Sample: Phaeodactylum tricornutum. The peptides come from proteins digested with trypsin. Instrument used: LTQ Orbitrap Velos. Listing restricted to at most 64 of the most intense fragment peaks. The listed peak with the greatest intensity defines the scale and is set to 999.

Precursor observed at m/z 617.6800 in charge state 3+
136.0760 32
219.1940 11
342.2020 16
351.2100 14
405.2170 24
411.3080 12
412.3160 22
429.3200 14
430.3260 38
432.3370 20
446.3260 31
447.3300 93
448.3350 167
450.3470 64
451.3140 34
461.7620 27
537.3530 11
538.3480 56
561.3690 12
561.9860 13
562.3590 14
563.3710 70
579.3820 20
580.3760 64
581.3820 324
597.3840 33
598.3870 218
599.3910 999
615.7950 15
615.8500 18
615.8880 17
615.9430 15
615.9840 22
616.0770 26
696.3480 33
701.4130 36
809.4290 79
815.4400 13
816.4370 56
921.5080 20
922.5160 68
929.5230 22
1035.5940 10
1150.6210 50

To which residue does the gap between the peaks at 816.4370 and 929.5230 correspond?
For a gap of 113.0860, the match is leucine or isoleucine (L/I), with residue mass 113.0841.

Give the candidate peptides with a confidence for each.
{"(itraq8)-FEDILLDYSK(itraq8)": "very strong"}

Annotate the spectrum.
451.3140 y1
538.3480 y2
701.4130 y3
351.2100 y3^2+
816.4370 y4
929.5230 y5
696.3480 b3
809.4290 b4
922.5160 b5
1035.5940 b6
1150.6210 b7
342.2020 y3-H2O^2+
136.0760 immonium Y

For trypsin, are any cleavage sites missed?
None.

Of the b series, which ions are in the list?
b3, b4, b5, b6 and b7.

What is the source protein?
Glucose-6-phosphate isomerase (GPI, A5XB29), residues 43 to 52 (not unique: other genes encoding it, 1).

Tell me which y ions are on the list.
y1, y2, y3, y4 and y5.